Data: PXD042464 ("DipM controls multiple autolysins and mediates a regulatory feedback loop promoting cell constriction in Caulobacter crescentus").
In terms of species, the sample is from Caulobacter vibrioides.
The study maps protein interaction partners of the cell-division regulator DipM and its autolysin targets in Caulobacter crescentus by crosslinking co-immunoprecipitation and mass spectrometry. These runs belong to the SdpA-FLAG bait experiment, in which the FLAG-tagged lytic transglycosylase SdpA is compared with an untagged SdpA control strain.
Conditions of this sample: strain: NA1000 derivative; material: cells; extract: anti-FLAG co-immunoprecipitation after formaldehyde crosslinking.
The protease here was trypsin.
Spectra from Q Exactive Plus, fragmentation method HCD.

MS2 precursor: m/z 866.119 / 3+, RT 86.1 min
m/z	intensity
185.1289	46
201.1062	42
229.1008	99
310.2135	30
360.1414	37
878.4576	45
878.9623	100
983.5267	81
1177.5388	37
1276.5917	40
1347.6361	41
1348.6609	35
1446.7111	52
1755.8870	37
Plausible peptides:
  ALSPMMPLPLVVAVLDSEDEKEGR | 0.90
Bond coverage: 7 of 23
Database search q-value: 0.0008
Species: Caulobacter vibrioides
Assignments: 185.1289 is b2 | 201.1062 is internal PM-CO | 229.1008 is internal PM | 310.2135 is internal PLV | 360.1414 is internal PMM | 878.4576 is y16 2+ | 983.5267 is y18 2+ | 1177.5388 is y10 | 1276.5917 is y11 | 1347.6361 is y12 | 1446.7111 is y13 | 1755.8870 is y16